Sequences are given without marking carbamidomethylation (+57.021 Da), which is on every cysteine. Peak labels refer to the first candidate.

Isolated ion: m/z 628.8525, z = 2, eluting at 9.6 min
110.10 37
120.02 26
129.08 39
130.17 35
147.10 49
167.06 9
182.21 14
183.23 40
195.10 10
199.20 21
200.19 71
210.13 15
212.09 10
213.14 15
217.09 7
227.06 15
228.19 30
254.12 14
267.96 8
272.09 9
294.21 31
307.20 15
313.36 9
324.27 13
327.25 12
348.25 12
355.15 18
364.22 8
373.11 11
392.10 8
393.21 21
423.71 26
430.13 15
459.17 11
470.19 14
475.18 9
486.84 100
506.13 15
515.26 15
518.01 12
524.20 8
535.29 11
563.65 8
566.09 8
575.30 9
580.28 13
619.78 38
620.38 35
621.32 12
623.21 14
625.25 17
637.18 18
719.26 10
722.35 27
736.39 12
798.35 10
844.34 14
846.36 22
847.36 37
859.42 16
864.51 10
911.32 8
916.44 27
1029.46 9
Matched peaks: 110.10 [imm. H], 120.02 [imm. F], 129.08 [y1-H2O], 147.10 [y1], 200.19 [a2], 210.13 [b2-H2O], 228.19 [b2], 267.96 [b5(2+)], 294.21 [y2], 393.21 [y3], 515.26 [y9(2+)], 535.29 [b5], 619.78 [prec-H2O(2+)], 621.32 [y5], 722.35 [y6], 846.36 [b8-H2O], 847.36 [b8-NH3], 859.42 [y7], 864.51 [b8], 916.44 [y8], 1029.46 [y9]
Proposed peptides:
* QVLGHTLDVFK: very high, 99%
Modifications: none; Elemental formula: C58H93N15O16; Monoisotopic mass: 1255.6925 Da; Error: -1.6 ppm; Bond coverage: 8 of 10; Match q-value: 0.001; Neutral mass: 1255.690 Da

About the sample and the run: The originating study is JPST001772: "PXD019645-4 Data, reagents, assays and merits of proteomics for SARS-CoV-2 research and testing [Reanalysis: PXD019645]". The peptides come from proteins digested with trypsin. Mass spectrometer: Orbitrap Fusion Lumos. MS2 resolution: low (0.5 m/z tolerance).